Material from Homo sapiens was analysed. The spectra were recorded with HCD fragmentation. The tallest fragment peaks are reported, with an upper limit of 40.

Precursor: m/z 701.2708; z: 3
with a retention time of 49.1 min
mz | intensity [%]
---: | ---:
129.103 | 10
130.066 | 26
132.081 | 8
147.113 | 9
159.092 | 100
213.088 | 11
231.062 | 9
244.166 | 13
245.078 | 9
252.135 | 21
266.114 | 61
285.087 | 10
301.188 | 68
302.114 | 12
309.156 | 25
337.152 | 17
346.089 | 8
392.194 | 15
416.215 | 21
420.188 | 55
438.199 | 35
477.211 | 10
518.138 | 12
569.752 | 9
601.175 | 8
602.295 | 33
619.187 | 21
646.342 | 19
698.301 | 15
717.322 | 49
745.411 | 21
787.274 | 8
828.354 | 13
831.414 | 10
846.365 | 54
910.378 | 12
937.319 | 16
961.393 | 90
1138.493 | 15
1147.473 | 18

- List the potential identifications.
  [Gln->pyro-Glu]-QGPATGDDDDWDEDWDGPK (confidence 0.99)

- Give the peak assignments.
  y1-H2O at 129.103, y1 at 147.113, W immonium at 159.092, int(DD) at 231.062, y2 at 244.166, int(DE) at 245.078, b3 at 266.114, y3 at 301.188, int(DW) at 302.114, a4 at 309.156, b4 at 337.152, int(DDD) at 346.089, y4 at 416.215, b5-H2O at 420.188, b5 at 438.199, b6-H2O at 477.211, y5 at 602.295, y6 at 717.322, y7-H2O at 828.354, y7 at 846.365, b10-H2O at 937.319, y8 at 961.393, y9 at 1147.473